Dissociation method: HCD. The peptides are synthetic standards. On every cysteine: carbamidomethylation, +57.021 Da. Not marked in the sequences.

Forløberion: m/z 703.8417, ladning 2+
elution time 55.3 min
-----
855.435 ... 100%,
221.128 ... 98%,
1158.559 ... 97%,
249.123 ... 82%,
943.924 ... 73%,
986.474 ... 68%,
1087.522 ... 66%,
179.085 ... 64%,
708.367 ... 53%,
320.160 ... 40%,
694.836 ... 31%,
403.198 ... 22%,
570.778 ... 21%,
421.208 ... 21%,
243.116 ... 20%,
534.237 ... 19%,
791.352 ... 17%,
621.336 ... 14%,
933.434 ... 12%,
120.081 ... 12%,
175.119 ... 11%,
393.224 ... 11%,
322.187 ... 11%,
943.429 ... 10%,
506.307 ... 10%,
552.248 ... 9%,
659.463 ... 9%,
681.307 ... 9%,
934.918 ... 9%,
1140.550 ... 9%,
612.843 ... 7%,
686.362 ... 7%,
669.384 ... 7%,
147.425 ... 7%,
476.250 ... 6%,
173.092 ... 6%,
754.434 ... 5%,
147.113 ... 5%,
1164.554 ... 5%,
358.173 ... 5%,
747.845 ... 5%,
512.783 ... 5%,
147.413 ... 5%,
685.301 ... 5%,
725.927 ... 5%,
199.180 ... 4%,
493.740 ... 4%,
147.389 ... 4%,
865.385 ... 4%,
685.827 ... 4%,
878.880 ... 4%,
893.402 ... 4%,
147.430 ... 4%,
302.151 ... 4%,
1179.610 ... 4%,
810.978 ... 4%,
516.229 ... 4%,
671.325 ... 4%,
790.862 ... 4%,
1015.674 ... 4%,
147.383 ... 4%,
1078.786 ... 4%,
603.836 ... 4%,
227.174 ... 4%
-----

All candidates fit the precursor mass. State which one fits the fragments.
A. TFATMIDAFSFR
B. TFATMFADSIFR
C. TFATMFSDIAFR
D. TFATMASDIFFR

Chosen: C (TFATMFSDIAFR). Matched fragment ions of the b and y series: 11 for A, 12 for B, 15 for C and 11 for D.

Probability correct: 0.99
Explained peaks: 175.119 -> y1 | 322.187 -> y2 | 393.224 -> y3 | 506.307 -> y4 | 621.336 -> y5 | 708.367 -> y6 | 855.435 -> y7 | 986.474 -> y8 | 493.740 -> y8++ | 1087.522 -> y9 | 1158.559 -> y10 | 249.123 -> b2 | 320.160 -> b3 | 421.208 -> b4 | 552.248 -> b5 | 1140.550 -> y10-H2O | 570.778 -> y10-H2O++ | 302.151 -> b3-H2O | 403.198 -> b4-H2O | 534.237 -> b5-H2O | 681.307 -> b6-H2O | 221.128 -> a2 | 694.836 -> p-H2O++ | 173.092 -> int(AT) | 120.081 -> immonium F